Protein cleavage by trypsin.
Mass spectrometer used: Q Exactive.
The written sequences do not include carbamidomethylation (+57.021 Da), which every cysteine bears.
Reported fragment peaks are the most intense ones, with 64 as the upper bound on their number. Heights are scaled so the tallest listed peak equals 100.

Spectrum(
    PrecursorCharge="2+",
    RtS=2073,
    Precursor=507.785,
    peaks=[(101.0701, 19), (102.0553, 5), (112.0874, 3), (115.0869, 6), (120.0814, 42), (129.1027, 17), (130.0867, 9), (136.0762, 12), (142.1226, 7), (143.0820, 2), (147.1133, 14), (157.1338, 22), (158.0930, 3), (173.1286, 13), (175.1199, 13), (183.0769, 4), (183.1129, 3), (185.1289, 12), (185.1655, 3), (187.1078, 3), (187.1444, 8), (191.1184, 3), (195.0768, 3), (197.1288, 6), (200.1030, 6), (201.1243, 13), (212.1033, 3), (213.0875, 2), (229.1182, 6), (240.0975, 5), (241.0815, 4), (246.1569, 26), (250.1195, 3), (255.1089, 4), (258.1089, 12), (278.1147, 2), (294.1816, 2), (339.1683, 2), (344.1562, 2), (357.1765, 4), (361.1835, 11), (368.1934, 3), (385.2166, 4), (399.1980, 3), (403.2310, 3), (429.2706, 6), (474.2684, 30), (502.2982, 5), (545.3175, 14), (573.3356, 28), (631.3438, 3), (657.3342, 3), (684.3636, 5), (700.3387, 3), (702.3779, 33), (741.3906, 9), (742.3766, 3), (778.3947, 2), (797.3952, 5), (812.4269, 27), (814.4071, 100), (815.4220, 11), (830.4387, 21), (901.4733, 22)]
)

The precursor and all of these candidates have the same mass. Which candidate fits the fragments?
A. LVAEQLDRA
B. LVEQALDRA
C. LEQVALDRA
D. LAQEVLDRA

LAQEVLDRA, option D.

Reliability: 99%
Assignments: Q immonium 101.0701; E immonium 102.0553; R-NH3 immonium 112.0874; a2 157.1338; b2 185.1289; y2 246.1569; internal QEV-H2O 339.1683; y3-NH3 344.1562; internal QEV 357.1765; y3 361.1835; y4 474.2684; y5 573.3356; y6-H2O 684.3636; y6 702.3779; y7-H2O 812.4269; y7 830.4387; y8 901.4733